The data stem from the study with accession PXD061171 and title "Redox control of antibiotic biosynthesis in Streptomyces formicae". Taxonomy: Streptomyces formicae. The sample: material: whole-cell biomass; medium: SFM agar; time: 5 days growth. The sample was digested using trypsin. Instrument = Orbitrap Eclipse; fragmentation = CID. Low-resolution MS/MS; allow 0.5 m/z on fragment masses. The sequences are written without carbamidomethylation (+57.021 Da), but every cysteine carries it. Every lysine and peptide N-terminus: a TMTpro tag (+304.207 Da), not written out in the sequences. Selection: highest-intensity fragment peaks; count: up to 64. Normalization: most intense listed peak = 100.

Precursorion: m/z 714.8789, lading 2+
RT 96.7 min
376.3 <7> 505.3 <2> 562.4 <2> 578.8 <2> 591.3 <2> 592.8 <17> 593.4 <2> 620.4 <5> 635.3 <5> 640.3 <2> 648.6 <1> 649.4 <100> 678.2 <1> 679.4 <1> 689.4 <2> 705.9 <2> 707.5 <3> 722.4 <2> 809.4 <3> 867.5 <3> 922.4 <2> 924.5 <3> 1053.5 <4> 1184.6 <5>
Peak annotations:
m/z 376.3: b1
m/z 505.3: y4
m/z 562.4: y5
m/z 592.8: b8²⁺
m/z 620.4: b3
m/z 689.4: b4-H2O
m/z 705.9: precursor-H2O²⁺
m/z 707.5: b4
m/z 809.4: y7
m/z 867.5: b5
m/z 924.5: b6
m/z 1053.5: y9
m/z 1184.6: b8
Sequence: APFSCGPYIL
P(correct): 0.99
Calculated monoisotopic mass: 1427.7444 Da; Error: -0.8 ppm; Matched intensity: 32%; Backbone bonds with an ion: 6 of 9; From protein: ABC transport protein BldKB (KY5_5222c, A0A291QEL2); Protein's organism: Streptomyces formicae; Observed mass: 1427.743 Da; Peptide ends: one end was not made by the enzyme; Order not shown by the fragments: P2-F3, P7-Y8